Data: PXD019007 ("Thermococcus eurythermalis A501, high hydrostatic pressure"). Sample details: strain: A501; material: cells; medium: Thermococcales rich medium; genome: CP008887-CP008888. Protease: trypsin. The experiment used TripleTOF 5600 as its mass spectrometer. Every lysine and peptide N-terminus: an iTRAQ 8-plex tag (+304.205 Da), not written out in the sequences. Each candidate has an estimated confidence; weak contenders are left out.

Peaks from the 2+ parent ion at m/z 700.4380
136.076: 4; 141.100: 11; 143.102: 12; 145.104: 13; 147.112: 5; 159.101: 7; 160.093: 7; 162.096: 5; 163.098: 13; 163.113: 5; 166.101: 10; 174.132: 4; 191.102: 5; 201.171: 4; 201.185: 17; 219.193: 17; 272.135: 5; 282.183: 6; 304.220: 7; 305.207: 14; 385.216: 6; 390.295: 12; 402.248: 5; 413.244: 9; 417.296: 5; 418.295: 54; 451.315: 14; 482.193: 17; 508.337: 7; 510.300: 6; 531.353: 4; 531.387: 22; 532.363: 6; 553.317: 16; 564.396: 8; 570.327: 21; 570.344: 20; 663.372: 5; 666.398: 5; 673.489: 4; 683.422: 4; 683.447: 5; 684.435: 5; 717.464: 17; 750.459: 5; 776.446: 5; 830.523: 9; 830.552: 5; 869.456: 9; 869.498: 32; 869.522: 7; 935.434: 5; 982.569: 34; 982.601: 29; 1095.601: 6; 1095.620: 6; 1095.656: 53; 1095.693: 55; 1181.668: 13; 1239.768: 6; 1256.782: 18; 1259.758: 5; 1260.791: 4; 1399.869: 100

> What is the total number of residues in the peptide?
Its length is 10 residues.

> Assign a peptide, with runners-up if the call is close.
LLWIPALGGR
Match probability: 99%

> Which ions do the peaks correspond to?
272.135	y3-NH3
282.183	internal IPA
385.216	y4-NH3
390.295	a1
402.248	y4
418.295	b1
531.387	b2
553.317	y6-NH3
570.344	y6
666.398	y7-NH3
683.422	y7
717.464	b3
830.552	b4
869.498	y8
982.569	y9
1399.869	prec

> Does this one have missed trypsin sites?
Missed sites: 0.